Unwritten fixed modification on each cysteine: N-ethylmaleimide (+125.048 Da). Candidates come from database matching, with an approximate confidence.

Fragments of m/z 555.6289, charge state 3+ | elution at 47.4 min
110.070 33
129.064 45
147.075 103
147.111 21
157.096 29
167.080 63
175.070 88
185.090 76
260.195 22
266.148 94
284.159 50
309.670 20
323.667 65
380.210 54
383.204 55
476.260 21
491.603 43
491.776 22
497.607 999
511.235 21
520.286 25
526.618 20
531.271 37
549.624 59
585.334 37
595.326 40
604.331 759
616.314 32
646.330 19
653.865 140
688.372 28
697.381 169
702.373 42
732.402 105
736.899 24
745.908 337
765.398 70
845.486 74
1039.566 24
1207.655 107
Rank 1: SSPSVPAGHLFSTHLK
Estimated confidence: confident, 99%
PTMs: none; Chemical formula: C75H117N21O22; Monoisotopic mass: 1663.8682 Da; Error: -2.0 ppm; Matched intensity: 89%; Cleavages seen: 12 of 15; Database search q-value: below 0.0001; Source protein: BY PROTMAP: gi|472582732|gb|EMS20403.1| protein of heat shock protein Hsp70 family [Rhodosporidium toruloides NP11] gi|647401986|emb|CDR48293.1| RHTO0S17e00562g1_1 [Rhodosporidium toruloides] (FGENESH: predicted gene_13.127, A0A0K3CT81); Species: Rhodotorula toruloides; Measured neutral mass: 1663.865 Da; Specificity: one end was not made by the enzyme; Order taken from the database: P6-A7, S12-H14
Peak annotations: 147.111 y1 | 260.195 y2 | 585.334 y5 | 732.402 y6 | 845.486 y7 | 491.776 y8^2+ | 1039.566 y9 | 520.286 y9^2+ | 1207.655 y11 | 604.331 y11^2+ | 653.865 y12^2+ | 697.381 y13^2+ | 745.908 y14^2+ | 497.607 y14^3+ | 526.618 y15^3+ | 175.070 b2 | 595.326 y11-18^2+ | 688.372 y13-18^2+ | 736.899 y14-18^2+ | 147.075 a2 | 549.624 parent-18^3+ | 129.064 internal AG | 157.096 internal SP-28 | 167.080 internal SP-18 | 185.090 internal SP | 266.148 internal PSV-18 | 284.159 internal PSV | 476.260 internal PAGHL | 110.070 imm(H)

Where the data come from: Species in the dataset: Yarrowia lipolytica and Rhodotorula toruloides. The sample: strain: IFO0880; material: cells; method: label-free data-dependent acquisition, Orbitrap Fusion Lumos. Enzyme used for proteolysis: trypsin. The fragments were produced by HCD.